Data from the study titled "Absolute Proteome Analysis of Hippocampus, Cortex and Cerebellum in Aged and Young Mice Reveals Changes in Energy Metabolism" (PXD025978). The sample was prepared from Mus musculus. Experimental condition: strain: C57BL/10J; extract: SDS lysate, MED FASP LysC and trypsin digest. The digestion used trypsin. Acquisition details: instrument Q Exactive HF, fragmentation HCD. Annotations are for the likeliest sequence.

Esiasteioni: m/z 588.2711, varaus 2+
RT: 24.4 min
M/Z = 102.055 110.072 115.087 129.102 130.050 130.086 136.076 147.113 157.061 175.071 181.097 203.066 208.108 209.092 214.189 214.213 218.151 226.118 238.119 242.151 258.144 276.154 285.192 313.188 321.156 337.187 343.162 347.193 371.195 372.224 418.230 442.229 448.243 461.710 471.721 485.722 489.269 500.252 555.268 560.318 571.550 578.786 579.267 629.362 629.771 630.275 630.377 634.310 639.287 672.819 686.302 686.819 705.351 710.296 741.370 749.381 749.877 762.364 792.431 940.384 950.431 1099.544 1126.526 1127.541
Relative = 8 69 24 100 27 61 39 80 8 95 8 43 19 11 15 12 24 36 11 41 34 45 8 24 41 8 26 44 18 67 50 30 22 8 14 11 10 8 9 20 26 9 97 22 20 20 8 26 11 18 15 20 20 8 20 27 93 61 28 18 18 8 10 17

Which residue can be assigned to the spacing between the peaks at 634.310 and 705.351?
The step is 71.041; alanine (A) has residue mass 71.037 and matches it.

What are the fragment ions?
[(102.06, "immonium E"), (129.10, "y1-H2O"), (130.09, "y1-NH3"), (147.11, "y1"), (208.11, "b2-H2O"), (209.09, "b2-NH3"), (218.15, "y2"), (226.12, "b2"), (347.19, "y3"), (448.24, "y4"), (579.27, "precursor-H2O 2+"), (634.31, "y6"), (705.35, "y7"), (710.30, "b8-H2O"), (762.36, "y8"), (940.38, "b10-H2O"), (950.43, "y10")]

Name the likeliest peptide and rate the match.
1. QPGMGAADTEAK (confident)

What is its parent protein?
Protein piccolo (Pclo, Q9QYX7), residues 4919 to 4930.

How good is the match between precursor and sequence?
Theoretical m/z 588.2717; mass error -1.0 ppm.

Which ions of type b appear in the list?
b2.